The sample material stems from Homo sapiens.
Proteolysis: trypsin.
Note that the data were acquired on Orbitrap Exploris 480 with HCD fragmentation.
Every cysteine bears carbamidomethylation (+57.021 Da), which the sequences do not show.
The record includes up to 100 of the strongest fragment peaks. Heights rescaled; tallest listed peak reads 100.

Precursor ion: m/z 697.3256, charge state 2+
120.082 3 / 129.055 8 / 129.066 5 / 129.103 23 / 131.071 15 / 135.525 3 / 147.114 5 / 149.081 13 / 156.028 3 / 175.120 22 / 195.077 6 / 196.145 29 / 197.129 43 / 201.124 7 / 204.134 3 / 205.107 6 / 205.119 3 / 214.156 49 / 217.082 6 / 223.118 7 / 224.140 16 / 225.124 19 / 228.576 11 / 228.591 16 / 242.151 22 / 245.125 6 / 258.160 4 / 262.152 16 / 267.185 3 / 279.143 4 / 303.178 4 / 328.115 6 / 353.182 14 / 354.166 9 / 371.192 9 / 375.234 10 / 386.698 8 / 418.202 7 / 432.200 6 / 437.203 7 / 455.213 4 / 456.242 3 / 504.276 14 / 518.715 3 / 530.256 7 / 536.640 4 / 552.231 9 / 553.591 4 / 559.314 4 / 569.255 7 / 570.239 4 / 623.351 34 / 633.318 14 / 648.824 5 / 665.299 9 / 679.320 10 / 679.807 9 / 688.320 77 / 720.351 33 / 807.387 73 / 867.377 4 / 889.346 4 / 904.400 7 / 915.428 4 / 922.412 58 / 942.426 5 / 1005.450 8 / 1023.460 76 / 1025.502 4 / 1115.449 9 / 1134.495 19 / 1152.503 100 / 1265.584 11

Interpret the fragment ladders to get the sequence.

The 2+ precursor ion, m/z 697.3256, has neutral mass 1392.637 Da.

y series, reading in from the C-terminus, initial value water plus a proton (19.018):
y1 175.120: +156.102 = R
y2 262.152: +87.032 = S
y3 375.234: +113.082 = L/I
y4 504.276: +129.042 = E
y5 633.318: +129.042 = E
y6 720.351: +87.033 = S
y7 807.387: +87.036 = S
y8 922.412: +115.025 = D
y9 1023.460: +101.048 = T
y10 1152.503: +129.043 = E
y11 1265.584: +113.081 = L/I
Final y -> MH+: 128.06 = Q

b ladder from the N-terminus, baseline proton = 1.007:
b2 242.151: +241.144 = possibly L/I + Q
b3 371.192: +129.041 = E

The peptide comes out as QLETDSSEEISR, calculated mass 1392.637 Da. Telling L from I takes more than these masses.

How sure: confident
Fragment assignments:
y1 175.120
int IS 201.124
a2 214.156
int TD 217.082
b2-H2O 224.140
b2-NH3 225.124
b2 242.151
y2-NH3 245.125
y2 262.152
b3-H2O 353.182
b3-NH3 354.166
b3 371.192
y3 375.234
b4-NH3 455.213
y4 504.276
b5-H2O 569.255
b5-NH3 570.239
y5 633.318
precursor-H2O^2+ 688.320
y6 720.351
y7 807.387
y8-H2O 904.400
y8 922.412
y9-H2O 1005.450
y9 1023.460
y10-H2O 1134.495
y10 1152.503
y11 1265.584